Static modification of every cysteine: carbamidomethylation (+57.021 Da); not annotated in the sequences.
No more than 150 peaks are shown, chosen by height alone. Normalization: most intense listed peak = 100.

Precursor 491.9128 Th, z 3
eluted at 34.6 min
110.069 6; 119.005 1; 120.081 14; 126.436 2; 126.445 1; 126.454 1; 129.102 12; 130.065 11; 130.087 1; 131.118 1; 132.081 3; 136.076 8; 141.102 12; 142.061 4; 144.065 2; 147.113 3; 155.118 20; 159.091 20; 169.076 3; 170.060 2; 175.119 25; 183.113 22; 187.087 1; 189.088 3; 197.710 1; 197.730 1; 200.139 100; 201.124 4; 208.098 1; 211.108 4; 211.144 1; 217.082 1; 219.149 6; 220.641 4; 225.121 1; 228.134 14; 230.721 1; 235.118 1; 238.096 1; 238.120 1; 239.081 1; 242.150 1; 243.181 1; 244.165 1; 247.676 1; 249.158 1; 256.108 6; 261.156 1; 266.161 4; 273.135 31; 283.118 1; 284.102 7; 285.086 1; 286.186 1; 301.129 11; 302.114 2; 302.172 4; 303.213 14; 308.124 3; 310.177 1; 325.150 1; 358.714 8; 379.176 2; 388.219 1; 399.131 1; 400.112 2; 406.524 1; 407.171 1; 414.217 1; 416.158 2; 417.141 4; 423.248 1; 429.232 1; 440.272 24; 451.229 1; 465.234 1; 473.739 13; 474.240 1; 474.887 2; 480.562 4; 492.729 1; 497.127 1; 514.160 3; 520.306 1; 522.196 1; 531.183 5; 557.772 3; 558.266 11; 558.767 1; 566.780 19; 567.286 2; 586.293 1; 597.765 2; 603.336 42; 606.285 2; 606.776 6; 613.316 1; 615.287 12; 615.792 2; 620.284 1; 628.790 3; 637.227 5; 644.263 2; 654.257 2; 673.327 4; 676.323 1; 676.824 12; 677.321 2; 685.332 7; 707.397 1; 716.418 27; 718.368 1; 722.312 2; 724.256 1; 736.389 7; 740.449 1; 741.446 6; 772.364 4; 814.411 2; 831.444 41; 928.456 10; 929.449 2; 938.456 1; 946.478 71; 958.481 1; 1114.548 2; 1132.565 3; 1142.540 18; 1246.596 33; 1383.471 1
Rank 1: NINWDDIYHKR
How sure: 99%
Lower-ranked matches: none in contention
Calculated monoisotopic mass: 1472.7161 Da
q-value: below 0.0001
From protein: Protein kinase C-like (SMACR_04666, A0A8S8ZTD4)
Taxon: Sordaria macrospora
Neutral mass: 1472.717 Da
Fragment annotation: 110.069 is imm. H; 136.076 is imm. Y; 159.091 is imm. W; 175.119 is y(1); 200.139 is a(2); 211.108 is b(2)-NH3; 220.641 is y(3)++; 228.134 is b(2); 266.161 is internal HK; 273.135 is internal NW-CO; 286.186 is y(2)-NH3; 301.129 is internal NW; 302.114 is internal WD; 302.172 is y(4)++; 303.213 is y(2); 325.150 is b(3)-NH3; 358.714 is y(5)++; 416.158 is internal NWD; 417.141 is internal WDD; 423.248 is y(3)-NH3; 440.272 is y(3); 473.739 is y(7)++; 474.240 is y(7)++ isotope; 531.183 is internal NWDD; 557.772 is y(8)-H2O++; 558.266 is y(8)-NH3++; 558.767 is y(8)-NH3++ isotope; 566.780 is y(8)++; 567.286 is y(8)++ isotope; 603.336 is y(4); 615.287 is y(9)-NH3++; 615.792 is y(9)-NH3++ isotope; 716.418 is y(5); 831.444 is y(6); 928.456 is y(7)-H2O; 946.478 is y(7); 1114.548 is y(8)-H2O; 1246.596 is y(9)

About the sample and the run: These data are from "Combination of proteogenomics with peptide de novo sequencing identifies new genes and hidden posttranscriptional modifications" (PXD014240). Material from Sordaria macrospora was analysed. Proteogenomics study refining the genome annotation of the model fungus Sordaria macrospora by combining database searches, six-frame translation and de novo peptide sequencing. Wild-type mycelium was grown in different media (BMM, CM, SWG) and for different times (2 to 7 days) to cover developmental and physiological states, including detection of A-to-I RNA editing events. Experimental condition: strain: R19027 (wild type); genotype: wild type; genome: PRJNA391581; material: mycelium; time: 7 days; medium: BMM liquid medium; method: trypsin digestion, pH 8. The protease here was trypsin.